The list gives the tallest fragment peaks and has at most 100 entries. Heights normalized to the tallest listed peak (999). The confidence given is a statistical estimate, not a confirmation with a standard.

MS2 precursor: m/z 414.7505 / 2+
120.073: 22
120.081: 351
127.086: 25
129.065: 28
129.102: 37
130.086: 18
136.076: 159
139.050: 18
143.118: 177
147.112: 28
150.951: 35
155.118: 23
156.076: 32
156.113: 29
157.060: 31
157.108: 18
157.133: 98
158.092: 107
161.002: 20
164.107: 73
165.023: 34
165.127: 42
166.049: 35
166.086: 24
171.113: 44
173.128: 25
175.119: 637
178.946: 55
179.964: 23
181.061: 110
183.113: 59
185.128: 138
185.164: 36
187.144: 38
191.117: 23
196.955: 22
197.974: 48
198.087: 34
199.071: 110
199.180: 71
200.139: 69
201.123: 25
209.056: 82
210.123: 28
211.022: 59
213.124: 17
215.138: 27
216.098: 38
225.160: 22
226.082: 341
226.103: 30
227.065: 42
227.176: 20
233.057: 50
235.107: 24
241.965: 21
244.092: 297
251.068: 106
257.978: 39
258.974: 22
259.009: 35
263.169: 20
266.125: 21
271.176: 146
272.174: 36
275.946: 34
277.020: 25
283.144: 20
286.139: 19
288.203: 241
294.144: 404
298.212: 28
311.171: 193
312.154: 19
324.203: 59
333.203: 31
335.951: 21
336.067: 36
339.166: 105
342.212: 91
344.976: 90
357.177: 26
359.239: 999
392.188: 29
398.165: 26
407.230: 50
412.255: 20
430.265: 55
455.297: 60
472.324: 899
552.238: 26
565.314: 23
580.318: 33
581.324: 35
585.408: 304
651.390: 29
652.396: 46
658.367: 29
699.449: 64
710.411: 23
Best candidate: ENILALR
Conf.: 0.99
Mods: none | Formula: C36H65N11O11 | Error: -0.1 ppm | Matched intensity: 55% | Bonds covered: 6 of 6 | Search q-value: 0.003 | Precursor neutral mass: 827.486 Da
Assignments:
- 175.12: y1
- 288.20: y2
- 359.24: y3
- 472.32: y4
- 585.41: y5
- 699.45: y6
- 244.09: b2
- 357.18: b3
- 157.11: y1-H2O
- 158.09: y1-NH3
- 271.18: y2-NH3
- 342.21: y3-NH3
- 455.30: y4-NH3
- 226.08: b2-H2O
- 227.07: b2-NH3
- 339.17: b3-H2O
- 216.10: a2
- 157.13: int LA-CO
- 185.13: int LA
- 199.18: int IL-CO
- 227.18: int IL
- 298.21: int ILA
- 412.26: int NILA

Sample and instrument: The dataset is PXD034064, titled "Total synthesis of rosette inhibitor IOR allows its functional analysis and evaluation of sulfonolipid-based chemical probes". The proteins were cleaved with trypsin.